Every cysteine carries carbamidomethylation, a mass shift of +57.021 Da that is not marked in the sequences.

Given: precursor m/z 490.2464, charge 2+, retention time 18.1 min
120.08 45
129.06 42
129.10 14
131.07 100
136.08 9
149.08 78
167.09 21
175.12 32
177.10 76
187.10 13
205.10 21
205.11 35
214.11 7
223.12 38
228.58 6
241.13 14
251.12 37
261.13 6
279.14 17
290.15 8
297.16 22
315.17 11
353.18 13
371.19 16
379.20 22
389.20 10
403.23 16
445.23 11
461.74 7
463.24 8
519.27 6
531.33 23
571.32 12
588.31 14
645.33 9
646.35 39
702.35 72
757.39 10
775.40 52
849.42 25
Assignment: GFEDKLDR - almost certain
Modifications: none | Molecular formula: C42H66N12O15 | Intensity explained: 36% | Bond coverage: 7 of 7 | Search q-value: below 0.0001 | Protein: Centrosome-associated protein 350 (CEP350, Q5VT06) | Species: Homo sapiens | Stretches of unproven order: none
Peak assignments: 175.12 is y1, 290.15 is y2, 403.23 is y3, 531.33 is y4, 646.35 is y5, 775.40 is y6, 461.74 is y7++, 205.10 is b2, 315.17 is y5-NH3++, 757.39 is y6-H2O, 379.20 is y6-H2O++, 177.10 is a2, 120.08 is immonium F

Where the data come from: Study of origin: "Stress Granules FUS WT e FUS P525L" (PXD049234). Species: Homo sapiens. Experimental condition: material: stress granule immunoprecipitate; genotype: FUS wild type; treatment: anti-GFP pull-down (GFP-G3BP1); stress: sodium arsenite 0.5 mM. Protein digestion was performed with trypsin. Peptides were fragmented with HCD and the spectra were recorded on Orbitrap Exploris 480.